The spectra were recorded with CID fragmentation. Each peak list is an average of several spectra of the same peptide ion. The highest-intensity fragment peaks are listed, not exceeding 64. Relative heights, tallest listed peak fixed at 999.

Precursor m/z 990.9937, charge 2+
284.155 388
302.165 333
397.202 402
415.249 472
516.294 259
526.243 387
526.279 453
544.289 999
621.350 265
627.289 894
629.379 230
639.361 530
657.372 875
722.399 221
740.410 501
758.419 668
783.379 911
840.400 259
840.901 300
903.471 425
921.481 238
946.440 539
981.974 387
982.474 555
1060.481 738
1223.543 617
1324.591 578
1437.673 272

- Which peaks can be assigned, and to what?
  284.16 [b3-18], 302.17 [b3], 397.20 [y3], 415.25 [b4], 516.29 [a5], 526.24 [y4], 526.28 [b5-18], 544.29 [b5], 627.29 [y5], 629.38 [a6], 639.36 [b6-18], 657.37 [b6], 740.41 [b7-18], 758.42 [b7], 783.38 [y7], 840.40 [y14^2+], 840.90 [y14^2+ isotope], 903.47 [b8-18], 921.48 [b8], 946.44 [y8], 981.97 [precursor-18^2+], 982.47 [precursor-17^2+], 1060.48 [y9], 1223.54 [y10], 1324.59 [y11], 1437.67 [y12]

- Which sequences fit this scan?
  TTVLELTYNYGVTEYSK
Posterior probability: 0.99
Other contenders: none

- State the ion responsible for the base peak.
  mz=544.289; ion=b5; description=the first 5 residues (TTVLE), charge 1+

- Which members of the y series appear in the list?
  y3, y4, y5, y7, y8, y9, y10, y11, y12 and y14.

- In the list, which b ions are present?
  b3, b4, b5, b6, b7 and b8.

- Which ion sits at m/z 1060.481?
  Identity of m/z 1060.481: y9 - the last 9 residues (NYGVTEYSK), charge 1+.